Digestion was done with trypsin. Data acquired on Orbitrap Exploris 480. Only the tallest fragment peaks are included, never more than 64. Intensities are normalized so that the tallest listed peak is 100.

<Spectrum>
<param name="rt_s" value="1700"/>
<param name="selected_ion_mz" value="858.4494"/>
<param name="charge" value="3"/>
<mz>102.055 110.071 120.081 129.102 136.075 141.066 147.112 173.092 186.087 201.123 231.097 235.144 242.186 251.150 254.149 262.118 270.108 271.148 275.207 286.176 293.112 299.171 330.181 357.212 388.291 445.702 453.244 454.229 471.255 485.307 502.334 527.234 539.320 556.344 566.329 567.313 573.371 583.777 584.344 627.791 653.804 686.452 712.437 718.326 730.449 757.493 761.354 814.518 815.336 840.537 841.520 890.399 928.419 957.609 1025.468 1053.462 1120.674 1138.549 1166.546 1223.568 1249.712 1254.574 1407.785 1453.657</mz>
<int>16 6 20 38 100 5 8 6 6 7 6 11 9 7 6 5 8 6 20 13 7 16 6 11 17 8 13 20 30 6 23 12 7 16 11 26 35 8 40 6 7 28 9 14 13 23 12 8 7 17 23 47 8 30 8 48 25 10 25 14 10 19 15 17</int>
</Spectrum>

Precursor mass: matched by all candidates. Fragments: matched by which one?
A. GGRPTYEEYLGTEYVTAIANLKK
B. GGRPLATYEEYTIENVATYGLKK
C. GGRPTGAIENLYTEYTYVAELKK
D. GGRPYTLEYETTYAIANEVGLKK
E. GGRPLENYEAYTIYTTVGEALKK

A; GGRPTYEEYLGTEYVTAIANLKK.

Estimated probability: 0.99
Peak labels:
102.055 → immonium E
129.102 → y1-H2O
136.075 → immonium Y
147.112 → y1
173.092 → internal TA
186.087 → internal AN
201.123 → internal VT
231.097 → internal TE
242.186 → internal LK
271.148 → b3
275.207 → y2
286.176 → internal TAI
293.112 → internal YE
299.171 → internal IAN
357.212 → internal TAIA
388.291 → y3
445.702 → b8++
485.307 → y4-NH3
502.334 → y4
527.234 → b9++
556.344 → y5-NH3
573.371 → y5
583.777 → b10++
653.804 → b12-H2O++
686.452 → y6
718.326 → b13-H2O++
757.493 → y7
761.354 → b7
840.537 → y8-H2O
841.520 → y8-NH3
890.399 → b8
957.609 → y9
1025.468 → a9
1053.462 → b9
1120.674 → y10
1138.549 → a10
1166.546 → b10
1223.568 → b11
1249.712 → y11
1407.785 → y13
1453.657 → b13